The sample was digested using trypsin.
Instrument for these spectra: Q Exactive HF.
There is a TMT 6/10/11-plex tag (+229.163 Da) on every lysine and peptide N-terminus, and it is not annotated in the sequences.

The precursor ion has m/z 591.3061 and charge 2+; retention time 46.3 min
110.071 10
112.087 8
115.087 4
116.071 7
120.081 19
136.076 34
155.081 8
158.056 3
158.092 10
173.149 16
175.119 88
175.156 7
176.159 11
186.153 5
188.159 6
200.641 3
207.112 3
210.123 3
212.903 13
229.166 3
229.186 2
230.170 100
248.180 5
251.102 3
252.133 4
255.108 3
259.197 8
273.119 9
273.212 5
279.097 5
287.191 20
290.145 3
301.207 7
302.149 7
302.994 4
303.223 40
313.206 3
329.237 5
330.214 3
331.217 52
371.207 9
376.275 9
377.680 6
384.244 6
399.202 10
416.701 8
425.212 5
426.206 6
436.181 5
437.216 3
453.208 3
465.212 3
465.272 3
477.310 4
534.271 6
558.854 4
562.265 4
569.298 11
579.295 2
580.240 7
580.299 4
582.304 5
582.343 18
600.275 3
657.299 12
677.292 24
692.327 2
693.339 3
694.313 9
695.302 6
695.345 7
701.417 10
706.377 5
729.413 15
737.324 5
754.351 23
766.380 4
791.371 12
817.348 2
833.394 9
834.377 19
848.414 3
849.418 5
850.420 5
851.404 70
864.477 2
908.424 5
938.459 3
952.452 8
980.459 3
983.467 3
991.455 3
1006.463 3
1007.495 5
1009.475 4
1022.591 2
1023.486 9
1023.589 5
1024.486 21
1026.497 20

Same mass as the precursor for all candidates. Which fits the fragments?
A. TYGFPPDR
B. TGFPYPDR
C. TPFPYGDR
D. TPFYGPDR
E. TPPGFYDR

E, peptide TPPGFYDR. The b and y ion matches total 6 for A, 6 for B, 8 for C, 8 for D and 13 for E.

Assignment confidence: 99%
Peak annotations: 230.17 is tag ion; 175.12 is y1; 851.40 is y7; 331.22 is b1; 303.22 is a1; 136.08 is immonium Y; 677.29 is internal PPGFYD; 754.35 is y6; 834.38 is y7-NH3; 120.08 is immonium F; 582.34 is b4; 729.41 is b5; 657.30 is y5; 399.20 is internal PPGF; 701.42 is a5; 158.09 is y1-NH3; 833.39 is y7-H2O; 273.12 is y2-NH3; 112.09 is immonium R-NH3; 155.08 is internal PG; 302.15 is internal PGF; 580.24 is internal PGFYD; 377.68 is y6++; 426.21 is y7++; 582.30 is precursor-H2O++; 737.32 is y6-NH3; 279.10 is internal YD; 1007.50 is b7; 436.18 is y3-NH3; 252.13 is internal PPG; 562.27 is internal PPGFY; 453.21 is y3; 290.15 is y2; 600.28 is y4; 251.10 is internal YD-CO; 465.21 is internal PGFY